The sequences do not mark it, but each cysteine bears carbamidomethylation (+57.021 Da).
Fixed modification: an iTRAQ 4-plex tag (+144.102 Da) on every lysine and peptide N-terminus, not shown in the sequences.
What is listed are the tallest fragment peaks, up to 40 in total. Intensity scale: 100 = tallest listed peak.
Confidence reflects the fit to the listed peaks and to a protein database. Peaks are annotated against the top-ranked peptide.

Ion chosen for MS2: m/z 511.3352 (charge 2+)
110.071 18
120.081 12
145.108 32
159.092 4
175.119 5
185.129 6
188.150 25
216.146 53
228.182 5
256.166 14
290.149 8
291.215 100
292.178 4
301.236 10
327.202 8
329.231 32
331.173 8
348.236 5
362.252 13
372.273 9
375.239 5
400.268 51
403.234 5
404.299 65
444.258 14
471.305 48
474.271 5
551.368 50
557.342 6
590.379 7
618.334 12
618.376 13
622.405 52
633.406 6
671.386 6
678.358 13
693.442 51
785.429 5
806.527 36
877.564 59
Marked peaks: 120.081 F immonium | 145.108 whole tag | 185.129 internal-LA | 188.150 a1 | 216.146 b1 | 256.166 internal-LAA | 290.149 internal-AAF | 291.215 y1 | 301.236 a2 | 329.231 b2 | 372.273 a3 | 400.268 b3 | 403.234 internal-LAAF | 404.299 y2 | 471.305 b4 | 551.368 y3 | 590.379 a5 | 618.376 b5 | 622.405 y4 | 693.442 y5 | 806.527 y6
First choice: ALAAFLK 99%
Precursor mass error: -1.7 ppm; Matched intensity: 77%; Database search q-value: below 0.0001; Taxon: Mus musculus

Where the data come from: The sample under study is from Mus musculus. Sample details: material: sperm; itraq mix: Cmtm4 knockout and wild type. Digestion was done with trypsin. Measured on Q Exactive.